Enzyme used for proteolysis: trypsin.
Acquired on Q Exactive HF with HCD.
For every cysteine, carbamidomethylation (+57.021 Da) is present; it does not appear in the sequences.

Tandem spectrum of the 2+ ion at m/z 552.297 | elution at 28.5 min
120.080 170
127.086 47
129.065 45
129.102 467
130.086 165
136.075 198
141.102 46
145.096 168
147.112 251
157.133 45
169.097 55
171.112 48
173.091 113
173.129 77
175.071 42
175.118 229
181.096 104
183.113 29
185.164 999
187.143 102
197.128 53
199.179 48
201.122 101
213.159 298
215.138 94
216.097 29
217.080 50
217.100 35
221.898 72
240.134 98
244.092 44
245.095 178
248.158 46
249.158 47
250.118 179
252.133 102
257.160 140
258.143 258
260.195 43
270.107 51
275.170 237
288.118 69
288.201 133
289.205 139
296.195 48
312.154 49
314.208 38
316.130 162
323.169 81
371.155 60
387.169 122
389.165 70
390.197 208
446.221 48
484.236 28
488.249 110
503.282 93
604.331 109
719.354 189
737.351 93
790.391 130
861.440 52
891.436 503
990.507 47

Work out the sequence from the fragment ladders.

Converting the precursor at m/z 552.297 (2+) to neutral mass gives 1102.579 Da.

The y ions, taken from the C-terminus, build up from water plus a proton (19.018):
y1 147.112: +128.094 = K
y2 275.170: +128.058 = Q
y3 390.197: +115.027 = D
y4 503.282: +113.085 = L/I
y5 604.331: +101.049 = T
y6 719.354: +115.023 = maybe D
y7 790.391: +71.037 = A
y8 891.436: +101.045 = T
y9 990.507: +99.071 = V
Going from the last y ion to the whole peptide (MH+): 113.08 = L/I

The b series goes from the N-terminus, and its starting value is a proton (1.007):
b2 213.159: +212.152 = possibly L/I + V
b3 314.208: +101.049 = T

Putting the steps together: LVTA<gap 115.023>TLDQK. This is not a full sequence. Mass does not tell L from I, so L stands for either.

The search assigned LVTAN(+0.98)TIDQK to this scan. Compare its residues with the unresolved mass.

The gap of 115.023 is N(+0.98), calculated 115.027.
Calculated mass 1102.587 Da; observed 1102.579 Da.

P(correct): 99%
Assigned peaks:
  147.112 y1
  275.170 y2
  390.197 y3
  503.282 y4
  604.331 y5
  719.354 y6
  790.391 y7
  891.436 y8
  446.221 y8²⁺
  990.507 y9
  213.159 b2
  314.208 b3
  129.102 y1-H2O
  130.086 y1-NH3
  257.160 y2-H2O
  258.143 y2-NH3
  296.195 b3-H2O
  185.164 a2
  145.096 internal TA-CO
  173.091 internal TA
  173.129 internal VT-CO
  183.113 internal VT-H2O
  187.143 internal TI-CO
  197.128 internal TI-H2O
  201.122 internal VT
  215.138 internal TI
  216.097 internal DQ-CO
  217.080 internal N(+0.98)T
  244.092 internal DQ
  270.107 internal TAN(+0.98)-H2O
  288.118 internal TAN(+0.98)
  389.165 internal TAN(+0.98)T